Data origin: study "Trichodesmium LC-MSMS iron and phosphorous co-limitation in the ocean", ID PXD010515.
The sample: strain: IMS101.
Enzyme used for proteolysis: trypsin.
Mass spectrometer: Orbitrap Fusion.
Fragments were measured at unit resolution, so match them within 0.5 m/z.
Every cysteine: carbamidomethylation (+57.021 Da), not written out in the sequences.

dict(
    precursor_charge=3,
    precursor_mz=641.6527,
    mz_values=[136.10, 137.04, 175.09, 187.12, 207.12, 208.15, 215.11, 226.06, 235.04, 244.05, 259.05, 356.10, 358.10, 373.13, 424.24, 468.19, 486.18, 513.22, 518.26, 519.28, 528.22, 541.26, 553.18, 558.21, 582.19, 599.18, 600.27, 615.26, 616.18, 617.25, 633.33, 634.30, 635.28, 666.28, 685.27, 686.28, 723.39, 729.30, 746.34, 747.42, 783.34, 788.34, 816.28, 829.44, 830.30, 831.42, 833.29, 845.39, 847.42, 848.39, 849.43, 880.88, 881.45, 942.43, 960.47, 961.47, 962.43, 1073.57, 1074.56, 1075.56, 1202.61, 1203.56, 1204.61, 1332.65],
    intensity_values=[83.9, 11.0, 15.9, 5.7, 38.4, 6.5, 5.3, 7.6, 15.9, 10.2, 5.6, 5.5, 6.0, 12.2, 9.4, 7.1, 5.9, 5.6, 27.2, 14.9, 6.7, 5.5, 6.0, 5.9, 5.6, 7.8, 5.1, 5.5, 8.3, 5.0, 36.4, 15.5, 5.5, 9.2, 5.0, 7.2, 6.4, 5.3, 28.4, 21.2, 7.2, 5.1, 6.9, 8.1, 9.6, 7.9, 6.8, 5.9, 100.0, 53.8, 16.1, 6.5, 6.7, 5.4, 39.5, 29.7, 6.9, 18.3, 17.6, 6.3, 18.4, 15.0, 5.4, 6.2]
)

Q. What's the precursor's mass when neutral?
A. Using (m/z − 1.00728) × 3, the mass is 1921.936 Da.

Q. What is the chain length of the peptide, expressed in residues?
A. It has 16 residues.

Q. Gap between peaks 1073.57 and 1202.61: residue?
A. The difference is 129.04, which corresponds to glutamate (E), residue mass 129.04.

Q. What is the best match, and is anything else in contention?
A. YANENEELITLDSQKR (0.99)

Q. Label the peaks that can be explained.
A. Imm-Y 136.10 | y1+ 175.09 | a2+ 207.12 | b2+ 235.04 | y7++ 424.24 | y4+ 518.26 | y9-H2O++ 528.22 | y5-H2O+ 615.26 | y5-NH3+ 616.18 | y5+ 633.33 | y5+ isotope 634.30 | y11++ 666.28 | y12++ 723.39 | y6-NH3+ 729.30 | y6+ 746.34 | y13++ 788.34 | y7-H2O+ 829.44 | y7-NH3+ 830.30 | b7-NH3+ 833.29 | y14++ 845.39 | y7+ 847.42 | y7+ isotope 848.39 | y15++ 880.88 | y8+ 960.47 | y8+ isotope 961.47 | y9+ 1073.57 | y10+ 1202.61 | y10+ isotope 1203.56

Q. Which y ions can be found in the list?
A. y1, y4, y5, y6, y7, y8, y9, y10, y11, y12, y13, y14 and y15.